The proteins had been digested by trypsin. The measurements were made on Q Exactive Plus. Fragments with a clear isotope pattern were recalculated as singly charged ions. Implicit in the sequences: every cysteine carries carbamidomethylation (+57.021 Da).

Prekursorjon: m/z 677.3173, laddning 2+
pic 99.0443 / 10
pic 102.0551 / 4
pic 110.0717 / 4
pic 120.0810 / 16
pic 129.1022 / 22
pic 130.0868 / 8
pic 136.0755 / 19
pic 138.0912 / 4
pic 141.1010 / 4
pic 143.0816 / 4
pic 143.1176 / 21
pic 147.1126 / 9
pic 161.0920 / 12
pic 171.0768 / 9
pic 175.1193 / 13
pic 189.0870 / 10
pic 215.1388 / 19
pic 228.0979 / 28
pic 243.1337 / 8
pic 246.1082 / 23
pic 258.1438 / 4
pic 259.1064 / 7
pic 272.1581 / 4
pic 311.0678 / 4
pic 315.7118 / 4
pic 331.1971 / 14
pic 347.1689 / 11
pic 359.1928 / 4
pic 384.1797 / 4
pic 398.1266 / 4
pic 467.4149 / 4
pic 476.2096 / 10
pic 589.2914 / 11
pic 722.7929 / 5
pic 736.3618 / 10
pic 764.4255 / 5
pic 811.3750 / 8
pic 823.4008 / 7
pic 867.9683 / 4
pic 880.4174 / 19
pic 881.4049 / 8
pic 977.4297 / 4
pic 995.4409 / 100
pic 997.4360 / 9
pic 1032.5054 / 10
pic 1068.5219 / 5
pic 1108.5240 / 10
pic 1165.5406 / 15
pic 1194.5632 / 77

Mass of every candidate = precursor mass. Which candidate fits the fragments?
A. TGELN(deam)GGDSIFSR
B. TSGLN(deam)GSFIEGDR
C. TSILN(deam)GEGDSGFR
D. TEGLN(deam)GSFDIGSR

TSGLN(deam)GSFIEGDR, listed as B. b and y ions matched: 1 for A, 13 for B, 3 for C and 1 for D.

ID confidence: near certain, 99%
Annotation: y_9 = 995.44 | b_3-18 = 228.10 | b_3 = 246.11 | y_8 = 880.42 | IE-28 internal = 215.14 | F immonium = 120.08 | y_11 = 1165.54 | a_4 = 331.20 | y_1 = 175.12 | a_2 = 161.09 | y_5 = 589.29 | y_3 = 347.17 | b_2 = 189.09 | y_4 = 476.21 | y_6 = 736.36 | y_10 = 1108.52 | b_2-18 = 171.08 | IE internal = 243.13 | y_7 = 823.40 | y_9-18 = 977.43 | SGL internal = 258.14 | b_4 = 359.19 | E immonium = 102.06